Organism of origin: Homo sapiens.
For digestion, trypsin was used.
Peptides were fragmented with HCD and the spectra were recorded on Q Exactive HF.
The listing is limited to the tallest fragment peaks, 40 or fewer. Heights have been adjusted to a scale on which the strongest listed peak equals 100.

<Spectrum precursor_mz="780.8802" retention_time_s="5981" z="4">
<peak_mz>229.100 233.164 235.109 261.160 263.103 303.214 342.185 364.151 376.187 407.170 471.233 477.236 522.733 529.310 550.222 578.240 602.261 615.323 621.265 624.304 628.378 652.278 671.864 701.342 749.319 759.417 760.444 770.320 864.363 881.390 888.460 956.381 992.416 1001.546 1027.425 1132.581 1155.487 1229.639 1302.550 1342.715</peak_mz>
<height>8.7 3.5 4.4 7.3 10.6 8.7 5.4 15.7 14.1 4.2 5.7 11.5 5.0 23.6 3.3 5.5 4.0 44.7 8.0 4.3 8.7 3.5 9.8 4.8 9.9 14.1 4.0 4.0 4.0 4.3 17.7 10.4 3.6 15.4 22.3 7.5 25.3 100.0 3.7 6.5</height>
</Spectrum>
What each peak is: y2 303.214 | y4 529.310 | y5 628.378 | y6 759.417 | y7 888.460 | y8 1001.546 | y9 1132.581 | y10 1229.639 | y10(2+) 615.323 | y11 1342.715 | y11(2+) 671.864 | b3 407.170 | b6 770.320 | b8 956.381 | b9 1027.425 | b10 1155.487 | b10(2+) 578.240 | b11 1302.550 | b15-NH3(2+) 881.390 | int(PM) 229.100 | int(FL-CO) 233.164 | int(DF-CO) 235.109 | int(FL) 261.160 | int(DF) 263.103 | int(IPM) 342.185 | int(FTD) 364.151 | int(DFL) 376.187 | int(TDFL) 477.236 | int(PHEDA) 550.222 | int(PHEDAA) 621.265
Peptide: YGWPHEDAAQFTDFLIPMLEMVPEKR (near certain, 99%)
Modified residues: none; Theoretical neutral mass: 3119.4885 Da; Explained intensity: 90%; Bonds covered: 15 of 25; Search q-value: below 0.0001; Source protein: SRSF protein kinase 2 (SRPK2, P78362); Residues: 649-674; Order taken from the database: Y1-W3, P4-E6, D7-A8, T12-L15, P23-E24, K25-R26